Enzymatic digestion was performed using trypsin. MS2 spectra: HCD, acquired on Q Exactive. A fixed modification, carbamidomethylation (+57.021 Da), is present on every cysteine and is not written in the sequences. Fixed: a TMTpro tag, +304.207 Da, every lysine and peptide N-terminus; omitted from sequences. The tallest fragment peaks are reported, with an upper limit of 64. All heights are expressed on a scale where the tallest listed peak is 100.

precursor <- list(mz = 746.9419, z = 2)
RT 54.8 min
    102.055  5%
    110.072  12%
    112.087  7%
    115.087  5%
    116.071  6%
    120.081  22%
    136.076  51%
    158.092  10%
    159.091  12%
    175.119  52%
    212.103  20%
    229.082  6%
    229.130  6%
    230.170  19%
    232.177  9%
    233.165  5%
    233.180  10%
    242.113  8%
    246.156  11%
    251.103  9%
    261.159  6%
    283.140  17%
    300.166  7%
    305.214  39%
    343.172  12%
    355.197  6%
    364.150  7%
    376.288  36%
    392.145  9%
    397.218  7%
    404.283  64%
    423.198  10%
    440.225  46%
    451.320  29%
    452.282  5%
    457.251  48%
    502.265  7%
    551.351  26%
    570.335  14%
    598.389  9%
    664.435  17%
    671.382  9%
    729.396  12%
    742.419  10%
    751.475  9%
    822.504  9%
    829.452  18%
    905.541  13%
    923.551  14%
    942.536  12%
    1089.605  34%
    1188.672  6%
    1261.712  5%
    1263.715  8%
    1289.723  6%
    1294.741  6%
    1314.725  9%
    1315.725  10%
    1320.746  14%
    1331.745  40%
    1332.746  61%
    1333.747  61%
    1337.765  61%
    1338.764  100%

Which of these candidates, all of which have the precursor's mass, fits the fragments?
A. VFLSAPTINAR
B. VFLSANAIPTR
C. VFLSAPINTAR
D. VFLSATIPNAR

The answer is D. Matches among the b and y ions: 12 for A, 11 for B, 12 for C and 14 for D.

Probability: 0.99
Matched peaks: 112.087 imm(R-NH3), 120.081 imm(F), 158.092 y1-NH3+, 175.119 y1+, 229.130 y2-NH3+, 246.156 y2+, 283.140 internal PNA, 305.214 intact tag, 343.172 y3-NH3+, 376.288 a1+, 404.283 b1+, 440.225 y4-NH3+, 457.251 y4+, 551.351 b2+, 570.335 y5+, 664.435 b3+, 671.382 y6+, 742.419 y7+, 822.504 b5+, 829.452 y8+, 905.541 b6-H2O+, 923.551 b6+, 942.536 y9+, 1089.605 y10+